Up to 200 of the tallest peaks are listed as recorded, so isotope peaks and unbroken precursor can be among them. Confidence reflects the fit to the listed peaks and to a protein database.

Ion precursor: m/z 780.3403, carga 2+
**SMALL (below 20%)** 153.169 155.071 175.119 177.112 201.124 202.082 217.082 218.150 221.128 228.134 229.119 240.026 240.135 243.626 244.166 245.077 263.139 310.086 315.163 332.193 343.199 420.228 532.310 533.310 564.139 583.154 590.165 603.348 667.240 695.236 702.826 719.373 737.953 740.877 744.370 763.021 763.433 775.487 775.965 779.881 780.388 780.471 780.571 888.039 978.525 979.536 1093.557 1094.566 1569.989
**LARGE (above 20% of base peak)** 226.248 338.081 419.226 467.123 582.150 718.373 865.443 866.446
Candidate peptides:
1) C[Trioxidation]WEDIFDAISNAK (0.85)
Formula: C67H98N16O25S
Calculated mass: 1558.6610 Da
Precursor mass error: +3.3 ppm
Bonds covered: 10 of 12
Peaks accounted for: 218.15 is y2 | 332.19 is y3 | 419.23 is y4 | 532.31 is y5 | 603.35 is y6 | 718.37 is y7 | 865.44 is y8 | 978.53 is y9 | 1093.56 is y10 | 338.08 is b2 | 467.12 is b3 | 582.15 is b4 | 695.24 is b5 | 201.12 is y2-17 | 315.16 is y3-17 | 564.14 is b4-18 | 310.09 is a2 | 667.24 is a5 | 202.08 is internal-SN | 217.08 is internal-ED-28 | 229.12 is internal-DI | 245.08 is internal-ED | 420.23 is y4 isotope | 533.31 is y5 isotope | 583.15 is b4 isotope | 719.37 is y7 isotope | 866.45 is y8 isotope | 979.54 is y9 isotope | 1094.57 is y10 isotope

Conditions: The origin of the sample is Arabidopsis thaliana. Recorded for this sample: strain: Col-0; genotype: wild type; material: root; treatment: abscisic acid (ABA); dose: 50 µM; time: 0 min; extract: phosphopeptide enrichment (HAMMOC). The enzyme used for digestion was trypsin. The peptide ions were fragmented by HCD; the mass spectrometer was Q Exactive.